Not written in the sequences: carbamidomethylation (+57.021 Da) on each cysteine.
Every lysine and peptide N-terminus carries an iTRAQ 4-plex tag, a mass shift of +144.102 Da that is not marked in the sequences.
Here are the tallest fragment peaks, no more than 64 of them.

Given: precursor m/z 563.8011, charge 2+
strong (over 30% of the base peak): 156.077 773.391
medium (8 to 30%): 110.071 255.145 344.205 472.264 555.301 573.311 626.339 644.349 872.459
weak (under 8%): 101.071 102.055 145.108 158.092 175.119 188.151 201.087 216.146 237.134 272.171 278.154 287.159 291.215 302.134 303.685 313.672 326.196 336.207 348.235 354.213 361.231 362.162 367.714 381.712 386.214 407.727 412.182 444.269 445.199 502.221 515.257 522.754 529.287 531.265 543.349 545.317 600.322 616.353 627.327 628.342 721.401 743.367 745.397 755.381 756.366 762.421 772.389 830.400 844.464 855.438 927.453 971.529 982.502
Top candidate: AQQTAEVVH, very high
Modified residues: only the fixed ones | Chemical formula: C45[13C]3H79N14[15N]O16 | Calculated mass: 1125.5900 Da | Error: -2.1 ppm | Matched intensity: 80% | Protein: Tektin-like protein 1 (Tektl1, Q9D4K7) | Position in protein: 119-127 | Organism: Mus musculus
Assignments:
imm. Q: 101.071
imm. E: 102.055
imm. H: 110.071
intact tag: 145.108
y1: 156.077
a1: 188.151
AE internal: 201.087
b1: 216.146
y2-H2O: 237.134
y2: 255.145
TAE internal: 302.134
b2-H2O: 326.196
b2: 344.205
y3: 354.213
a3: 444.269
b3: 472.264
a4: 545.317
b4-H2O: 555.301
b4: 573.311
a5: 616.353
b5-H2O: 626.339
b5-NH3: 627.327
b5: 644.349
a6: 745.397
b6-H2O: 755.381
b6-NH3: 756.366
b6: 773.391
a7: 844.464
b7-NH3: 855.438
b7: 872.459
b8: 971.529

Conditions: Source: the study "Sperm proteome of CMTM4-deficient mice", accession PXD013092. Origin (species): Mus musculus. The sample: material: sperm; itraq mix: Cmtm4 knockout and wild type. Enzyme: trypsin. Analysis was carried out on Q Exactive.